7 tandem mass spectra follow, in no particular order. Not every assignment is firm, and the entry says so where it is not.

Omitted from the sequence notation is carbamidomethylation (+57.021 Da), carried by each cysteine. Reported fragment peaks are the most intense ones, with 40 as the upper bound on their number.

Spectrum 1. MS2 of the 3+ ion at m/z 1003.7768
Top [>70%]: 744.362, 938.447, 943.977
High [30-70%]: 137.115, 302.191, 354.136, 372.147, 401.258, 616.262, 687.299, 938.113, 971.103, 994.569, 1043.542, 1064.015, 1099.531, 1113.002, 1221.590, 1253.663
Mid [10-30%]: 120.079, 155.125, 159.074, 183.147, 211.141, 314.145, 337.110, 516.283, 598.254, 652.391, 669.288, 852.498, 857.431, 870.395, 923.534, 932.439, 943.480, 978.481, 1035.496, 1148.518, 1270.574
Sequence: TGSGS[Phospho]PFAGNS[Phospho]PAR[Label:13C(6)15N(4)]EGEQDAASLK[Label:13C(6)15N(2)]DVFK[Label:13C(6)15N(2)] - 75%; TGS[Phospho]GSPFAGNS[Phospho]PAR[Label:13C(6)15N(4)]EGEQDAASLK[Label:13C(6)15N(2)]DVFK[Label:13C(6)15N(2)] - 20%
Species: Homo sapiens
Labelled peaks for the leading candidate: 155.125: y1 +K[Label:13C(6)15N(2)] | 302.191: y2 +F | 401.258: y3 +V | 516.283: y4 +D | 652.391: y5 +K[Label:13C(6)15N(2)] | 852.498: y7 +SL | 923.534: y8 +A | 994.569: y9 +A | 943.977: y17^2 | 1113.002: y20^2 +GNS[Phospho] | 1148.518: y21^2 +A | 1270.574: y23^2 +PF | 159.074: b2 +TG | 137.115: y1-18 | 978.481: y18-98^2 | 1035.496: y19-98^2 | 1064.015: y20-98^2 | 1099.531: y21-98^2 | 1221.590: y23-98^2 | 372.147: b5-98 | 616.262: b7-98 | 687.299: b8-98 | 971.103: parent-98^3 | 120.079: immonium F

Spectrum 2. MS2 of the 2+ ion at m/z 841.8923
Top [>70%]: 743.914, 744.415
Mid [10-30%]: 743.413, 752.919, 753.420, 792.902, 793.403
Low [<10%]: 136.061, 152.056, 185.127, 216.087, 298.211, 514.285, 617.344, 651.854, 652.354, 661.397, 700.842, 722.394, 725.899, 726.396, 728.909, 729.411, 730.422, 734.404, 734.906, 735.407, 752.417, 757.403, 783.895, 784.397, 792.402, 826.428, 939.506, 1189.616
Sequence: no peptide assigned

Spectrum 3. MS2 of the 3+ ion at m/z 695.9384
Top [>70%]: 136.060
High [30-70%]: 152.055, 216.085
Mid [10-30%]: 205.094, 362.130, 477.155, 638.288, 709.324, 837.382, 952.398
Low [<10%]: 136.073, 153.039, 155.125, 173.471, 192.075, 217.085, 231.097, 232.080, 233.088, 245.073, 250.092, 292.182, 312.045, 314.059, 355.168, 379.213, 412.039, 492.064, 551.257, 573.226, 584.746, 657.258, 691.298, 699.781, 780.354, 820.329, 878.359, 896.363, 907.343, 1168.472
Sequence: S[Phospho]YEDLTESEDGAASGDSHK[Label:13C(6)15N(2)] - 99%
Chemical formula: C74[13C]6H121N20[15N]2O41P | Explained intensity: 36% | Species: Homo sapiens | Residues the ladder does not order: S1-Y2, E3-L5, T6-E7, S8-E9, G15-D16
Labelled peaks: 155.125: y1 +K[Label:13C(6)15N(2)] | 292.182: y2 +H | 379.213: y3 +S | 551.257: y5 +GD | 638.288: y6 +S | 709.324: y7 +A | 355.168: y7^2 | 780.354: y8 +A | 837.382: y9 +G | 952.398: y10 +D | 1168.472: y12 +SE | 584.746: y12^2 | 699.781: y14^2 +TE | 878.359: y17^2 +EDL | 233.088: b2-98 | 362.130: b3-98 | 477.155: b4-98 | 691.298: b6-98 | 820.329: b7-98 | 907.343: b8-98 | 136.073: immonium Y

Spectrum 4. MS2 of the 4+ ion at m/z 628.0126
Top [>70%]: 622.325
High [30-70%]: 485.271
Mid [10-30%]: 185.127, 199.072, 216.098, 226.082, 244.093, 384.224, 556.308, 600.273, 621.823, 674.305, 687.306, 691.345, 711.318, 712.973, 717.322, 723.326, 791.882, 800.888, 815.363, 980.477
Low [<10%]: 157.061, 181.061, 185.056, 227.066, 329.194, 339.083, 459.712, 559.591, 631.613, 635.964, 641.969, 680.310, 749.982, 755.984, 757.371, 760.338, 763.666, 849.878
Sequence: NEEDEGHSNSS[Phospho]PR[Label:13C(6)15N(4)]HSEAATAQR[Label:13C(6)15N(4)] - 90%; NEEDEGHSNS[Phospho]SPR[Label:13C(6)15N(4)]HSEAATAQR[Label:13C(6)15N(4)] - 10%
Chemical formula: C81[13C]12H146N27[15N]8O44P | Explained intensity: 55% | Species: Homo sapiens | Residues the ladder does not order: N1-E2, D4-E5, G6-H7, S8-S11, P12-R13, H14-A17, A20-Q21
Labelled peaks for the leading candidate: 185.127: y1 +R[Label:13C(6)15N(4)] | 384.224: y3 +AQ | 485.271: y4 +T | 556.308: y5 +A | 980.477: y9 | 622.325: y11^2 +PR[Label:13C(6)15N(4)] | 849.878: y15^2 | 631.613: y17^3 +GH | 712.973: y19^3 +DE | 755.984: y20^3 +E | 244.093: b2 +NE | 757.371: y14-98^2 | 800.888: y15-98^2 | 226.082: b2-18 | 227.066: b2-17 | 216.098: a2

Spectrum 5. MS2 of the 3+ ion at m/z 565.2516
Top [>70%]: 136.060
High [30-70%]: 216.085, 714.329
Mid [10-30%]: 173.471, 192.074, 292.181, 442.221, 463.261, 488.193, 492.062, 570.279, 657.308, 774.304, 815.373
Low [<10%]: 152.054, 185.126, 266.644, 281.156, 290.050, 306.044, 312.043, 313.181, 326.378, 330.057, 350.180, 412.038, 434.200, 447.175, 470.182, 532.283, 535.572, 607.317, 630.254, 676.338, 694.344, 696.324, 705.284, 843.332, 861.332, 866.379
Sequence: R[Label:13C(6)15N(4)]NS[Phospho]LSGSSTGSQEQR[Label:13C(6)15N(4)] - 95%
Chemical formula: C48[13C]12H105N16[15N]8O30P | Explained intensity: 34% | Species: Homo sapiens | Residues the ladder does not order: R1-N2, S3-G6
Labelled peaks: 185.126: y1 +R[Label:13C(6)15N(4)] | 313.181: y2 +Q | 442.221: y3 +E | 570.279: y4 +Q | 657.308: y5 +S | 714.329: y6 +G | 815.373: y7 +T | 281.156: b2 +R[Label:13C(6)15N(4)]N | 705.284: b6 | 696.324: y6-18 | 463.261: b4-98 | 630.254: b5-18 | 694.344: b7-98 | 774.304: b7-18 | 861.332: b8-18

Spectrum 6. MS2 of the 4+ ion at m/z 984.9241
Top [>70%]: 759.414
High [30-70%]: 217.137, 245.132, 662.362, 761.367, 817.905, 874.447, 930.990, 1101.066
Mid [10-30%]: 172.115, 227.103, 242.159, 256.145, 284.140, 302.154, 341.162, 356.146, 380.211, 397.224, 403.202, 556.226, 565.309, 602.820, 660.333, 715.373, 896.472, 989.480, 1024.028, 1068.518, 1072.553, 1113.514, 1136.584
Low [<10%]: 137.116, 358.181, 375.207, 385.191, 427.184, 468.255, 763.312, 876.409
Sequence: MLGTPEEAES[Phospho]S[Phospho]EDEAGPWILLSDDK[Label:13C(6)15N(2)]GDHPPPPESK[Label:13C(6)15N(2)] - 85%; MLGT[Phospho]PEEAES[Phospho]SEDEAGPWILLSDDK[Label:13C(6)15N(2)]GDHPPPPESK[Label:13C(6)15N(2)] - 5%; MLGT[Phospho]PEEAESS[Phospho]EDEAGPWILLSDDK[Label:13C(6)15N(2)]GDHPPPPESK[Label:13C(6)15N(2)] - 5%
Chemical formula: C150[13C]12H248N36[15N]4O67P2S | Explained intensity: 90% | Species: Homo sapiens | Residues the ladder does not order: M1-L2, P5-E14, S22-D23, G26-D27, P32-E33, S34-K35
Labelled peaks for the leading candidate: 242.159: y2 +SK[Label:13C(6)15N(2)] | 468.255: y4 +PE | 565.309: y5 +P | 662.362: y6 +P | 759.414: y7 +P | 380.211: y7^2 | 896.472: y8 +H | 1068.518: y10 +GD | 602.820: y11^2 +K[Label:13C(6)15N(2)] | 660.333: y12^2 +D | 761.367: y14^2 +SD | 817.905: y15^2 +L | 874.447: y16^2 +L | 930.990: y17^2 +I | 1024.028: y18^2 +W | 1072.553: y19^2 +P | 715.373: y19^3 | 1101.066: y20^2 +G | 1136.584: y21^2 +A | 245.132: b2 +ML | 302.154: b3 +G | 403.202: b4 +T | 137.116: y1-18 | 284.140: b3-18 | 385.191: b4-18 | 217.137: a2 | 375.207: a4 | 227.103: internal PE | 341.162: internal GPW | 356.146: internal PEE | 397.224: internal PWI | 427.184: internal PEEA | 556.226: internal PEEAE

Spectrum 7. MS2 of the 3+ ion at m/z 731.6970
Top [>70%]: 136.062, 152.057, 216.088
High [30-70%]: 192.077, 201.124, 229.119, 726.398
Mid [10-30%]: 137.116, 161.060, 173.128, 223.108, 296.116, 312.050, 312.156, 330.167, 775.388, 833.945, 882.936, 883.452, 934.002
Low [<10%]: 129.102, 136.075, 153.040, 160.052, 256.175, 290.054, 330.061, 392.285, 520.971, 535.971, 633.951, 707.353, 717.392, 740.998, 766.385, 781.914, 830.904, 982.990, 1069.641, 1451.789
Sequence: no reliable match

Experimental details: Material from Homo sapiens was analysed. Instrument: Orbitrap Fusion.